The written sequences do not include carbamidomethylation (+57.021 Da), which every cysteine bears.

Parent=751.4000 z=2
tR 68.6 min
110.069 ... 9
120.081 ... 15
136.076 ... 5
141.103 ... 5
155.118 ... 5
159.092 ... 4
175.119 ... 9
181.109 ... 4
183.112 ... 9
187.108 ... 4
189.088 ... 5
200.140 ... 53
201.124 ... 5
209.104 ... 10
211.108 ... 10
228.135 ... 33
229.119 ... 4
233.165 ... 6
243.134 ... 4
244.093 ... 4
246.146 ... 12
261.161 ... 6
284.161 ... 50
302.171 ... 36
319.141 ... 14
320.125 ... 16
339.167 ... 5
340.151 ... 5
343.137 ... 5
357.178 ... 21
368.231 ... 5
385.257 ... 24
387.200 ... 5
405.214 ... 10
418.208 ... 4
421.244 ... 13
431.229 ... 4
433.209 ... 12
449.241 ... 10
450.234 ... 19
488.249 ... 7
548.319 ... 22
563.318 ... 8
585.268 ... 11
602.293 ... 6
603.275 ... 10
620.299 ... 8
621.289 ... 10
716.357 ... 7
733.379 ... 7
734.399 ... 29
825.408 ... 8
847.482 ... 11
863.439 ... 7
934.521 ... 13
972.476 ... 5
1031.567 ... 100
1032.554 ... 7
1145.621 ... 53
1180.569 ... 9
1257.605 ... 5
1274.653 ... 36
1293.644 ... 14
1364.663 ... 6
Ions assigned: 175.119: y1 +R, 385.257: y3 +PI, 548.319: y4 +Y, 734.399: y5 +W, 847.482: y6 +L, 934.521: y7 +S, 1031.567: y8 +P, 1145.621: y9 +N, 1274.653: y10 +E, 228.135: b2 +NL, 357.178: b3 +E, 368.231: y3-NH3, 211.108: b2-NH3, 339.167: b3-H2O, 340.151: b3-NH3, 200.140: a2, 183.112: SL-H2O internal, 201.124: SL internal, 243.134: LE internal, 244.093: EN internal, 136.076: imm Y, 159.092: imm W
Peptide call: NLENPSLWYPIR
Conf.: good, 90%
Molecular formula: C70H104N18O19; Theoretical neutral mass: 1500.7725 Da; Mass error: +8.6 ppm; Matched intensity: 52%; Cleavages seen: 9 of 11; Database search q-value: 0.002; Source protein: Beta-mannosidase B (SMACR_01576, A0A8S8ZWR7); Taxon: Sordaria macrospora; Measured neutral mass: 1500.785 Da; Cleavage: one end was not made by the enzyme

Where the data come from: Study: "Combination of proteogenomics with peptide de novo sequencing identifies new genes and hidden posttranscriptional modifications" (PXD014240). Source organism: Sordaria macrospora. Sample conditions: strain: R19027 (wild type); genotype: wild type; genome: PRJNA391581; material: mycelium; time: 7 days; medium: BMM liquid medium; method: trypsin digestion, pH 8. The proteins underwent trypsin digestion.